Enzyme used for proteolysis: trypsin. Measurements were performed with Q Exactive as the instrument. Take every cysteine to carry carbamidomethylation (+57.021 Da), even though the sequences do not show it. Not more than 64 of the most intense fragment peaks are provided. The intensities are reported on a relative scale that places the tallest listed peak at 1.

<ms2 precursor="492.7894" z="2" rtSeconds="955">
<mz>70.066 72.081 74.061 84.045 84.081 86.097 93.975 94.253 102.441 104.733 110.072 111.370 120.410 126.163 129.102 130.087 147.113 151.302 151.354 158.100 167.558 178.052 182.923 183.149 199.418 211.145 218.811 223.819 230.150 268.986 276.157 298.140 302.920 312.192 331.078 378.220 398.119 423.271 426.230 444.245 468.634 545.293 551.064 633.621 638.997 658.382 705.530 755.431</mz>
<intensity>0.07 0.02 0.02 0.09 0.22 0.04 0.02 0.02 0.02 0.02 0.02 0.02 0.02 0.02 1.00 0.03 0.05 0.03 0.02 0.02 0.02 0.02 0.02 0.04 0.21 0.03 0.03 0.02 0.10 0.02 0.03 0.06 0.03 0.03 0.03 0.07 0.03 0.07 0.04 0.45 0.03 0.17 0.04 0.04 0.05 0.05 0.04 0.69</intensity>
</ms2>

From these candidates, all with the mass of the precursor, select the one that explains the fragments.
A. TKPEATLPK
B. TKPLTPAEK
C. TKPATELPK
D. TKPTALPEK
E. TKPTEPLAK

Choose B, TKPLTPAEK. b and y ions matched to peaks: 5 for A, 8 for B, 5 for C, 6 for D and 5 for E.

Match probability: 99%
Ion assignments: 147.11 -> y1, 276.16 -> y2, 444.25 -> y4, 545.29 -> y5, 658.38 -> y6, 755.43 -> y7, 378.22 -> y7++, 230.15 -> b2, 129.10 -> y1-H2O, 130.09 -> y1-NH3, 426.23 -> y4-H2O, 74.06 -> a1, 183.15 -> internal PL-CO, 211.15 -> internal PL, 298.14 -> internal PAE, 312.19 -> internal PLT, 70.07 -> imm P, 84.05 -> imm E-H2O, 84.08 -> imm K-NH3, 86.10 -> imm L/I